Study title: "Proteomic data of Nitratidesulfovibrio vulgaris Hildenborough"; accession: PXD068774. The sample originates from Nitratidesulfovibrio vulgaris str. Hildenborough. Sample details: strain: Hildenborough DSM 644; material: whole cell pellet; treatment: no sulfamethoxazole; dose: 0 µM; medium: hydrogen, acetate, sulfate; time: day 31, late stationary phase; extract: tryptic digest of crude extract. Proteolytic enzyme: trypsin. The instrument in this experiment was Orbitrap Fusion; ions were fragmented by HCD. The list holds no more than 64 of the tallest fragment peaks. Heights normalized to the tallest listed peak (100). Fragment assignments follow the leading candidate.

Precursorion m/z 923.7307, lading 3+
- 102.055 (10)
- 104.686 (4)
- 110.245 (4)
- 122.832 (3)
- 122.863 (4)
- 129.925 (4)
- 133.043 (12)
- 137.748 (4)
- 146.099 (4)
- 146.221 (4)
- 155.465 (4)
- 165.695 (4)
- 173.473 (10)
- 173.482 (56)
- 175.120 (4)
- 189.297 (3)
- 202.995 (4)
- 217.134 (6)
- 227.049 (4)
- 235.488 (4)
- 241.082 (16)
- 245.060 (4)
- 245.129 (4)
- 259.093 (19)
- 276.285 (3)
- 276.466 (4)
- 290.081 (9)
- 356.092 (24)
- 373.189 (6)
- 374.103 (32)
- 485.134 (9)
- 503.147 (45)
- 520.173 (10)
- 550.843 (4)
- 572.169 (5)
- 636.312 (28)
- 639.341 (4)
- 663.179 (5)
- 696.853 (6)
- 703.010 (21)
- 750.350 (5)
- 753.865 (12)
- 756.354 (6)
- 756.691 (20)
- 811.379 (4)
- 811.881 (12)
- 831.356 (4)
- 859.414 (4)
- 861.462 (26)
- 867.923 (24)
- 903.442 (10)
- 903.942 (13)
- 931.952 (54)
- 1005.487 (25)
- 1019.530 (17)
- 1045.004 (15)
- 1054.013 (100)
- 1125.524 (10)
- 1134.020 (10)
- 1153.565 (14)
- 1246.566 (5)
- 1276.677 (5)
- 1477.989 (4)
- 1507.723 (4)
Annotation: 102.055 = imm(E); 133.043 = imm(C(cam)); 175.120 = y1; 227.049 = b2-H2O; 241.082 = int(EE-H2O); 245.060 = b2; 245.129 = y2-NH3; 259.093 = int(EE); 290.081 = int(EC(+57.02)); 356.092 = b3-H2O; 373.189 = int(PFGA); 374.103 = b3; 485.134 = b4-H2O; 503.147 = b4; 520.173 = int(TEEC(+57.02)); 636.312 = y5; 663.179 = b5; 753.865 = y13(2+); 811.379 = y14(2+); 859.414 = y15-NH3(2+); 861.462 = y7; 867.923 = y15(2+); 903.442 = y16(2+); 903.942 = y16(2+)+i; 931.952 = y17(2+); 1005.487 = y18(2+); 1019.530 = y9; 1045.004 = y19-H2O(2+); 1054.013 = y19(2+); 1125.524 = y20-NH3(2+); 1134.020 = y20(2+); 1276.677 = y11
Suggested sequence: C(+39.99)TEEC(+57.02)PFGALDDDEKGTPKPNYSR
Match confidence: 0.75
Neutral mass: 2768.170 Da